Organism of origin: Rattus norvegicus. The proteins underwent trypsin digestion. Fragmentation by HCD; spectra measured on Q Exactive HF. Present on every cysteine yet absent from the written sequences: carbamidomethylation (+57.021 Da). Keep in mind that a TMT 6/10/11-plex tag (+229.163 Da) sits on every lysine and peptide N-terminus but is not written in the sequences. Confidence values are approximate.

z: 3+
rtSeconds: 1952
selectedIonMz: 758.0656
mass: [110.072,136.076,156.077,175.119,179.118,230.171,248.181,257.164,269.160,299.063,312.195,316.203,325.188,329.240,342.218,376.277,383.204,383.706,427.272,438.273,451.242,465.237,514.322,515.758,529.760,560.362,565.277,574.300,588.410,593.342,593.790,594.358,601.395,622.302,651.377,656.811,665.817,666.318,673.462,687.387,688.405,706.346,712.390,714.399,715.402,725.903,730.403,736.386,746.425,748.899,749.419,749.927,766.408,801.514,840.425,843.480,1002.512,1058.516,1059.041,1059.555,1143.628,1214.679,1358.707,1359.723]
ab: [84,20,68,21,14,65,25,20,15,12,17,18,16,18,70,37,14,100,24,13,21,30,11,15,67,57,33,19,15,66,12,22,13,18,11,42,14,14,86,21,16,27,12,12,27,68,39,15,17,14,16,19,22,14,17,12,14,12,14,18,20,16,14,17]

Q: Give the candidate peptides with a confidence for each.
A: VQGHDYEAGGSVIHPLNLH
How sure: 0.99

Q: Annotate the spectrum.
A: {"b5(2+)": 383.71, "Imm-H": 110.07, "y1": 156.08, "b7(2+)": 529.76, "y5": 593.34, "whole tag": 230.17, "b11-H2O(2+)": 656.81, "y6": 730.40, "b8(2+)": 565.28, "b6(2+)": 465.24, "b12-H2O(2+)": 706.35, "b5": 766.41, "Imm-Y": 136.08, "y11": 1143.63, "b10(2+)": 622.30, "b1": 329.24, "b14(2+)": 840.43, "internal-PLN": 325.19, "y12": 1214.68, "y2": 269.16, "b17(2+)": 1002.51, "b18(2+)": 1059.04, "b11(2+) 13C": 666.32, "b11(2+)": 665.82, "y3": 383.20, "internal-PLNL": 438.27, "b7": 1058.52, "b9(2+)": 593.79, "y7": 843.48, "b4": 651.38, "b3": 514.32}

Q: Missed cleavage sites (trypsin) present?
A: There are none.

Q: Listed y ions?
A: y1, y2, y3, y5, y6, y7, y11 and y12.

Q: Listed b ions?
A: b1, b3, b4, b5, b6, b7, b8, b9, b10, b11, b14, b17 and b18.